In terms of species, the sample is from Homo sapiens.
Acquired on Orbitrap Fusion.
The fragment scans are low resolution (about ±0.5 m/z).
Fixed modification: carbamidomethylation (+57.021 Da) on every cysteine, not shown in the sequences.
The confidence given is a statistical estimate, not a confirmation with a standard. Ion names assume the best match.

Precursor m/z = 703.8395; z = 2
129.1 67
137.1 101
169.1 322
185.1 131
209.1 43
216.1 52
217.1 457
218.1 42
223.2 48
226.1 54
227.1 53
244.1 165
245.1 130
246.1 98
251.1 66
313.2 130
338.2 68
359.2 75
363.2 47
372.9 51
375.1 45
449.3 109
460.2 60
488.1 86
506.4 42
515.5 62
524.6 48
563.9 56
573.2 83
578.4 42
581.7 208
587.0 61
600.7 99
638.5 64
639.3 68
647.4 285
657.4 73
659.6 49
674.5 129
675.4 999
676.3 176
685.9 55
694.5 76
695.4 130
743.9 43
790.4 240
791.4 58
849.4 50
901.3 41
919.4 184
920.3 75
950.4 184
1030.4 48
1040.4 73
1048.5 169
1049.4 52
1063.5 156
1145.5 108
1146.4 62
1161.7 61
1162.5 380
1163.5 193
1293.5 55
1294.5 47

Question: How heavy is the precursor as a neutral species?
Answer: With 1.00728 as the proton mass, (m/z − 1.00728) × 2 = 1405.664 Da.

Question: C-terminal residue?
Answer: R, that is, arginine.

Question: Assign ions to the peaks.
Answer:
ion	m/z
y5	675.4
a2	217.1
y9	1162.5
y10(2+)	647.4
y6	790.4
y9(2+)	581.7
y9+i	1163.5
y7	919.4
y5+i	676.3
y8	1048.5
y1	185.1
y2	313.2
b2	245.1
y3	449.3
y9-NH3	1145.5
b4	488.1
y7+i	920.3
b3	359.2
y5-H2O	657.4
y5(2+)	338.2
y9-NH3+i	1146.4
a4	460.2
y6+i	791.4
y10	1293.5
y8+i	1049.4
y8-H2O	1030.4
y10+i	1294.5
y4	578.4
y7-H2O	901.3

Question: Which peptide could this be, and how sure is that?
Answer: IMNEEDPEK[Label:13C(6)15N(2)]QR[Label:13C(6)15N(4)] - 0.99

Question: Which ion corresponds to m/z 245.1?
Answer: m/z 245.1 is identified as b2, representing the first 2 residues (IM), charge 1+.

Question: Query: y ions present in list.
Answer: y1, y2, y3, y4, y5, y6, y7, y8, y9 and y10.

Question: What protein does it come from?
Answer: PAT complex subunit CCDC47 (CCDC47, Q96A33), residues 444 to 454.

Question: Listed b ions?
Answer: b2, b3 and b4.